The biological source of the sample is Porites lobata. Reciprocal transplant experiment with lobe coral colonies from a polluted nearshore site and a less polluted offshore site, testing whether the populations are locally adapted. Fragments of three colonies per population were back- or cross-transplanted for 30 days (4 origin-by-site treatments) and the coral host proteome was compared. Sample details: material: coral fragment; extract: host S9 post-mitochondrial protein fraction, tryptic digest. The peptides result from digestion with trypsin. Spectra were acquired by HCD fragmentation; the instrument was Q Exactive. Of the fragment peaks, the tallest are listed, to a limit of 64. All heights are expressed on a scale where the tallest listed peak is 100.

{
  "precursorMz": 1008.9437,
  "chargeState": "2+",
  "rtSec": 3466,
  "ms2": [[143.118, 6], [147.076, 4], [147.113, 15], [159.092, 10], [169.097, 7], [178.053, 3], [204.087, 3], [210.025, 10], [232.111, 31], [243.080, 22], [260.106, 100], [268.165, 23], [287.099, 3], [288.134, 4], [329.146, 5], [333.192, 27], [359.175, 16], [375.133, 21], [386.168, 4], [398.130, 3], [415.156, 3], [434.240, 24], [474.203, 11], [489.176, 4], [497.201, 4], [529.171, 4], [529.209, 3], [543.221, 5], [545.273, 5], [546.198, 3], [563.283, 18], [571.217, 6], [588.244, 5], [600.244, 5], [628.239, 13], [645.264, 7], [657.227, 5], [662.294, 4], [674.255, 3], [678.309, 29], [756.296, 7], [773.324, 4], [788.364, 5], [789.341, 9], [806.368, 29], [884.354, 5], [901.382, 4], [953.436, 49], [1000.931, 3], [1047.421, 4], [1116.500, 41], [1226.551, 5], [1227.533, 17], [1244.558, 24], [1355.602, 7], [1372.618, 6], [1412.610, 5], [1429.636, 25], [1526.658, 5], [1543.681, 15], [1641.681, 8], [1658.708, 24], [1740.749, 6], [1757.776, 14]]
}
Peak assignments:
* 147.113 = y1
* 333.192 = y2
* 434.240 = y3
* 563.283 = y4
* 678.309 = y5
* 806.368 = y6
* 953.436 = y7
* 1116.500 = y8
* 1244.558 = y9
* 1372.618 = y10
* 1429.636 = y11
* 1543.681 = y12
* 1658.708 = y13
* 1757.776 = y14
* 260.106 = b2
* 359.175 = b3
* 474.203 = b4
* 588.244 = b5
* 645.264 = b6
* 773.324 = b7
* 901.382 = b8
* 545.273 = y4-18
* 788.364 = y6-18
* 789.341 = y6-17
* 1226.551 = y9-18
* 1227.533 = y9-17
* 1355.602 = y10-17
* 1412.610 = y11-17
* 1526.658 = y12-17
* 1641.681 = y13-17
* 1740.749 = y14-17
* 571.217 = b5-17
* 628.239 = b6-17
* 756.296 = b7-17
* 884.354 = b8-17
* 1047.421 = b9-17
* 232.111 = a2
* 287.099 = internal-DNG
* 288.134 = internal-TW
* 329.146 = internal-VDN
* 375.133 = internal-C(+57.02)VD
* 386.168 = internal-VDNG
* 415.156 = internal-DNGQ
* 489.176 = internal-C(+57.02)VDN
* 159.092 = Imm-W
Candidate: VC(+57.02)VDNGQQYFQDETWK
How sure: firm
Formula: C88H125N23O30S
Theoretical neutral mass: 2015.8683 Da
Error: +2.2 ppm
Backbone bonds with an ion: 14 of 15
Taxon: Porites lobata
Measured neutral mass: 2015.873 Da
Stretches of unproven order: V1-C2